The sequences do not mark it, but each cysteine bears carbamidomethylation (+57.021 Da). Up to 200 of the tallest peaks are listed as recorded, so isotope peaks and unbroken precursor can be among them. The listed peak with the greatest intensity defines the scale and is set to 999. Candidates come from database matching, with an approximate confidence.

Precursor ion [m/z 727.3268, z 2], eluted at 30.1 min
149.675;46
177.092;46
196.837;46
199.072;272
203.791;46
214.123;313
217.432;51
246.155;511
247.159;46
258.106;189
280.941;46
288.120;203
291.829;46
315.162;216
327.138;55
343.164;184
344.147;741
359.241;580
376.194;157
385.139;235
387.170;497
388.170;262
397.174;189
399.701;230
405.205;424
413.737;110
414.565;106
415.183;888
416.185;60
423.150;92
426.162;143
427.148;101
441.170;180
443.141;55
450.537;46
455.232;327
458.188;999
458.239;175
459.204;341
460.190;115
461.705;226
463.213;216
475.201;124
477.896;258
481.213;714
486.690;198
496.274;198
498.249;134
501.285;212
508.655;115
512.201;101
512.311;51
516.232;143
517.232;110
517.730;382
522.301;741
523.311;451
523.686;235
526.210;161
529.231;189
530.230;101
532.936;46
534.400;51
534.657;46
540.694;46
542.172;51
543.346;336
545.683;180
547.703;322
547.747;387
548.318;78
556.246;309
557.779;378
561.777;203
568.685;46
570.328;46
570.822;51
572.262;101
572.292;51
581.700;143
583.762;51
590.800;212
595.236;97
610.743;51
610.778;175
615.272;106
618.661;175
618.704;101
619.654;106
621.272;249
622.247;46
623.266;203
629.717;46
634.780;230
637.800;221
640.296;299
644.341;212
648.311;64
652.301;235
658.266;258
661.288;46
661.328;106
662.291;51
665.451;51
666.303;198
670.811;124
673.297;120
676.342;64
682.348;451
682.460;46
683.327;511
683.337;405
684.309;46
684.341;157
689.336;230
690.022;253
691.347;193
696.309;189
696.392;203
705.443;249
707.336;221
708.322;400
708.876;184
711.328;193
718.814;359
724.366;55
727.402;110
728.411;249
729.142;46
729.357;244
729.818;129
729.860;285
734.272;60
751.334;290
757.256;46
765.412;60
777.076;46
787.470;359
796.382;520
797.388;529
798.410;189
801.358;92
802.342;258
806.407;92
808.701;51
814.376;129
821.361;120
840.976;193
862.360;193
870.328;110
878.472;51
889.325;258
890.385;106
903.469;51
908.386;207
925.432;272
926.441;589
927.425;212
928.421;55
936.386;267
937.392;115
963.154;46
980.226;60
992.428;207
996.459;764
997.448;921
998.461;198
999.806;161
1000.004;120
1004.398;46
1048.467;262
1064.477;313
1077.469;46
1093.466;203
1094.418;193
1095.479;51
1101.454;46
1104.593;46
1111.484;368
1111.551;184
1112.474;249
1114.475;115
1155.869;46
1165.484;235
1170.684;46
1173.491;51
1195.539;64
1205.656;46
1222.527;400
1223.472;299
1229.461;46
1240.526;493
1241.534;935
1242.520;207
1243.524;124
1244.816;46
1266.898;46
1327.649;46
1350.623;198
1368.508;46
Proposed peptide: [Carbamyl]-AVEDAENCYLAR
Confidence: 90%
PTMs: carbamylation on the N-terminus | Monoisotopic mass: 1452.6303 Da | Precursor mass error: +6.0 ppm | Matched intensity: 27% | Backbone bonds with an ion: 9 of 11 | Protein: Signal recognition particle receptor subunit beta (JEQ12_001804, A0A836AQP3) | Organism: Ovis aries | Residues whose order the peaks leave open: A1-V2, A11-R12
Ion assignments:
b4	458.188
internal VEDA	415.183
y8	996.459
internal VED	344.147
y4	522.301
y3	359.241
y6 13C	797.388
y6	796.382
y2	246.155
y10	1240.526
y5	682.348
y10-H2O	1222.527
y9	1111.484
parent-NH3²⁺	718.814
b2	214.123
y9²⁺	556.246
y7	925.432
b6	658.266
a3	315.162
y7²⁺	463.213
y7-NH3	908.386
y9-H2O	1093.466
b5	529.231
b3	343.164
b5 13C	530.230
internal VEDA 13C	416.185
y2 13C	247.159
y11-H2O²⁺	661.288

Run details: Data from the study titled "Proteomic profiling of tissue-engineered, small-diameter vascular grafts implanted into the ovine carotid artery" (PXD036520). The biological material was derived from Ovis aries. Proteolytic enzyme: trypsin. For these measurements the instrument was timsTOF Pro.